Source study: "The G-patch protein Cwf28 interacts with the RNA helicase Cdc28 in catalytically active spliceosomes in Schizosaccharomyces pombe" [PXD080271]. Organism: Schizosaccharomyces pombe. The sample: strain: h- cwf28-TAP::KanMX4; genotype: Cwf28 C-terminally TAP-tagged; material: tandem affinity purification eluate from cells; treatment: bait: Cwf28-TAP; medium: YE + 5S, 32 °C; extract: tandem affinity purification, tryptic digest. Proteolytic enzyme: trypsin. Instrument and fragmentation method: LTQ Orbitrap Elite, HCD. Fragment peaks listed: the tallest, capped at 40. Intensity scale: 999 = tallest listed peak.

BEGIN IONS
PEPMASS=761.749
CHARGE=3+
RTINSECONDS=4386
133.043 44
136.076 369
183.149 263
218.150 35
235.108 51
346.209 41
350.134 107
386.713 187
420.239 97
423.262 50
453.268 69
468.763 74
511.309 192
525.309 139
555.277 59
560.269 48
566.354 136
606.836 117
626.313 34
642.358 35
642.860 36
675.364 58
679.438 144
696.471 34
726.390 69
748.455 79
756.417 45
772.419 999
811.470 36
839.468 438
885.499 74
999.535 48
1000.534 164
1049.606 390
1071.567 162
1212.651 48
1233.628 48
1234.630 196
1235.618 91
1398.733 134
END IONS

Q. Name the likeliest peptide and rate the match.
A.
1. IPEIILC(+57.02)PIYAN(+0.98)LPSELQAK - 85%
2. PIEIILC(+57.02)PIYAN(+0.98)LPSELQAK - 15%

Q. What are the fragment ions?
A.
ion	m/z
y2+	218.150
y3+	346.209
y6+	675.364
y7+	772.419
y7++	386.713
y8+	885.499
y9+	1000.534
y10+	1071.567
y11+	1234.630
b4+	453.268
b5+	566.354
b6+	679.438
b7+	839.468
b9+	1049.606
b12+	1398.733
a2+	183.149
a7+	811.470
int. YA	235.108
int. YAN(+0.98)	350.134
int. PSELQ	555.277
int. PIYAN(+0.98)	560.269
int. PSELQA	626.313
int. PEIILC(+57.02)	726.390
C(cam) immonium	133.043
Y immonium	136.076